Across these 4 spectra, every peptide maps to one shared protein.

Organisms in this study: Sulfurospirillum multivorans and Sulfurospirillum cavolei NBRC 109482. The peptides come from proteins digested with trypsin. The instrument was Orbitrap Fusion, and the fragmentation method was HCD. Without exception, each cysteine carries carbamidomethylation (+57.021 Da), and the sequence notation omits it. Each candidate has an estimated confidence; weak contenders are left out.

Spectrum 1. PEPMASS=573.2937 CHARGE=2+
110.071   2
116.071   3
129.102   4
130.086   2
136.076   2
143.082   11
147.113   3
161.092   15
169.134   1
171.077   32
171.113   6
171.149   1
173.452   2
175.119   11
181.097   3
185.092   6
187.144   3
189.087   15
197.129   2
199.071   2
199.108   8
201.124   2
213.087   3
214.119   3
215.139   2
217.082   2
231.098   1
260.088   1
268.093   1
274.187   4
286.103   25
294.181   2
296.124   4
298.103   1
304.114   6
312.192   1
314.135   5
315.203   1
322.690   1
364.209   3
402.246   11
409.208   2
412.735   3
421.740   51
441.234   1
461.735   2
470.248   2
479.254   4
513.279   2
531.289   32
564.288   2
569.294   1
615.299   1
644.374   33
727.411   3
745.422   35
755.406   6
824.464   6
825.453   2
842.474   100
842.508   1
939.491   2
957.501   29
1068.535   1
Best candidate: STDPTLEQVR
Probability: 99%
Fragment assignments: 161.092 [a2], 171.077 [b2-H2O], 171.113 [internal-PT-CO], 175.119 [y1], 181.097 [internal-PT-H2O], 185.092 [internal-DP-CO], 187.144 [internal-TL-CO], 189.087 [b2], 197.129 [internal-TL-H2O], 199.071 [internal-TD-H2O], 199.108 [internal-PT], 213.087 [internal-DP], 215.139 [internal-TL], 217.082 [internal-TD], 274.187 [y2], 286.103 [b3-H2O], 294.181 [internal-PTL-H2O], 296.124 [internal-TDP-H2O], 304.114 [b3], 312.192 [internal-PTL], 314.135 [internal-TDP], 322.690 [y5²⁺], 364.209 [y6-H2O²⁺], 402.246 [y3], 412.735 [y7-H2O²⁺], 421.740 [y7²⁺], 441.234 [internal-PTLE], 470.248 [y8-H2O²⁺], 479.254 [y8²⁺], 513.279 [y4-H2O], 531.289 [y4], 564.288 [precursor-H2O²⁺], 569.294 [internal-PTLEQ], 615.299 [b6], 644.374 [y5], 727.411 [y6-H2O], 745.422 [y6], 824.464 [y7-H2O], 825.453 [y7-NH3], 842.474 [y7], 939.491 [y8-H2O], 957.501 [y8]

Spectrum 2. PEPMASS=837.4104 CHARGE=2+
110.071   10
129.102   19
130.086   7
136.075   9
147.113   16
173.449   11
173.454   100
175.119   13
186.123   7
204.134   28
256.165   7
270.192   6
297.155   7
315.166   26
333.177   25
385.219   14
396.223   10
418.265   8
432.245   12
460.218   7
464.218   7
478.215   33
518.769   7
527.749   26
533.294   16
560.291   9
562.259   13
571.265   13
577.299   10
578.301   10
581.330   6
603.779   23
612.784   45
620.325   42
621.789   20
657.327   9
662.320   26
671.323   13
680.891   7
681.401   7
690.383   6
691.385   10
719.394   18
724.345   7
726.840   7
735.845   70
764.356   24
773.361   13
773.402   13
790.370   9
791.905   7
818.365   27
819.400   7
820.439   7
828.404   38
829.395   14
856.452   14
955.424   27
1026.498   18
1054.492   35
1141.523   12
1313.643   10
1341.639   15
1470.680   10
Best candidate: IRDCCIHVSTVEGK
Probability: 99%
Fragment assignments: 110.071 [Imm-H], 129.102 [y1-H2O], 130.086 [y1-NH3], 147.113 [y1], 186.123 [y2-H2O], 204.134 [y2], 270.192 [b2], 315.166 [y3-H2O], 333.177 [y3], 385.219 [b3], 432.245 [y4], 478.215 [b7²⁺], 527.749 [b8²⁺], 533.294 [y5], 562.259 [b9-H2O²⁺], 571.265 [b9²⁺], 612.784 [b10-H2O²⁺], 620.325 [y6], 621.789 [b10²⁺], 662.320 [b11-H2O²⁺], 671.323 [b11²⁺], 719.394 [y7], 726.840 [b12-H2O²⁺], 735.845 [b12²⁺], 764.356 [b13²⁺], 790.370 [a6], 818.365 [b6], 828.404 [precursor-H2O²⁺], 856.452 [y8], 955.424 [b7], 1026.498 [a8], 1054.492 [b8], 1141.523 [b9], 1313.643 [a11], 1341.639 [b11], 1470.680 [b12]

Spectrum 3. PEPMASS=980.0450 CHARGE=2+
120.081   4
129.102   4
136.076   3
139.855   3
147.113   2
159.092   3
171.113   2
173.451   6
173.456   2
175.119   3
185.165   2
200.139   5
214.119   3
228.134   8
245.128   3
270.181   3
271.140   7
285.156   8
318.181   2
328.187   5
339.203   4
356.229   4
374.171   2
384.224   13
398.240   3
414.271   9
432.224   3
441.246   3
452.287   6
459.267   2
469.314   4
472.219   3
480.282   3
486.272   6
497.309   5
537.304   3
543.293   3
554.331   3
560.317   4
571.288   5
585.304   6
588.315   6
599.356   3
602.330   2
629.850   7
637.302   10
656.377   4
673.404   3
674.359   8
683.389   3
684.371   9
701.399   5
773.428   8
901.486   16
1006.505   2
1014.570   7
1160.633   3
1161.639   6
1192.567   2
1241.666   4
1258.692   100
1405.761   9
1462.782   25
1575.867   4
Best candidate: IGVNLGFPFIQVNTNGIR
Probability: 99%
Fragment assignments: 120.081 [Imm-F], 171.113 [b2], 175.119 [y1], 200.139 [internal-NL-CO], 214.119 [internal-VN], 228.134 [internal-NL], 245.128 [internal-FP], 270.181 [b3], 271.140 [internal-GVN], 285.156 [internal-NLG], 318.181 [internal-LGF], 356.229 [a4], 384.224 [b4], 432.224 [internal-NLGF], 459.267 [y4], 469.314 [a5], 480.282 [b5-NH3], 486.272 [internal-PFIQ], 497.309 [b5], 537.304 [b6-NH3], 543.293 [y5-NH3], 554.331 [b6], 560.317 [y5], 629.850 [y11²⁺], 673.404 [a7], 674.359 [y6], 683.389 [b7-H2O], 684.371 [b7-NH3], 701.399 [b7], 773.428 [y7], 901.486 [y8], 1014.570 [y9], 1161.639 [y10], 1241.666 [y11-NH3], 1258.692 [y11], 1405.761 [y12], 1462.782 [y13], 1575.867 [y14]

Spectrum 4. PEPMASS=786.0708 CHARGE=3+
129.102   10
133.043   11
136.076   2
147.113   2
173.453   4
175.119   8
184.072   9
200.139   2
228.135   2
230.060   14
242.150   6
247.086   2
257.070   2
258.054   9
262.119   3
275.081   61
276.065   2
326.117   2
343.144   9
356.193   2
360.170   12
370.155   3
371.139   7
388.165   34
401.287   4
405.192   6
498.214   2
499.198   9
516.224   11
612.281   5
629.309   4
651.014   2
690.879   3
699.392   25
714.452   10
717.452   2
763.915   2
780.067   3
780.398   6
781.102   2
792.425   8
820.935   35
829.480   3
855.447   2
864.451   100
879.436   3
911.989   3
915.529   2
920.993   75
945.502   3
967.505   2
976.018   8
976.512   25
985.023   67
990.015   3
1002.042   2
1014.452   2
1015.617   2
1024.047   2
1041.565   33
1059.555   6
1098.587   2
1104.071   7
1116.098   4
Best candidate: CNIQLSGGEPTVRDDLAEIIR
Probability: 99%
Fragment assignments: 133.043 [a1], 175.119 [y1], 200.139 [internal-NI-CO], 228.135 [internal-NI], 242.150 [internal-IQ], 247.086 [a2], 257.070 [b2-H2O], 258.054 [b2-NH3], 275.081 [b2], 356.193 [internal-NIQ], 360.170 [a3], 370.155 [b3-H2O], 371.139 [b3-NH3], 388.165 [b3], 401.287 [y3], 498.214 [b4-H2O], 499.198 [b4-NH3], 516.224 [b4], 612.281 [b5-NH3], 629.309 [b5], 690.879 [y12-NH3²⁺], 699.392 [y12²⁺], 714.452 [y6], 763.915 [y13²⁺], 780.067 [precursor-H2O³⁺], 780.398 [precursor-NH3³⁺], 792.425 [y14²⁺], 820.935 [y15²⁺], 829.480 [y7], 855.447 [y16-H2O²⁺], 864.451 [y16²⁺], 911.989 [y17-H2O²⁺], 920.993 [y17²⁺], 976.018 [y18-H2O²⁺], 976.512 [y18-NH3²⁺], 985.023 [y18²⁺], 1041.565 [y19²⁺], 1098.587 [y20²⁺]

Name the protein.
FeS oxidoreductase (SMUL_2096, A0AA86AMG8, Sulfurospirillum multivorans).

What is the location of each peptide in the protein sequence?
STDPTLEQVR (118-127), CNIQLSGGEPTVRDDLAEIIR (140-160), IGVNLGFPFIQVNTNGIR (161-178), IRDCCIHVSTVEGK (408-421).

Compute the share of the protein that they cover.
Sequence coverage is 14% (63 of 445 residues).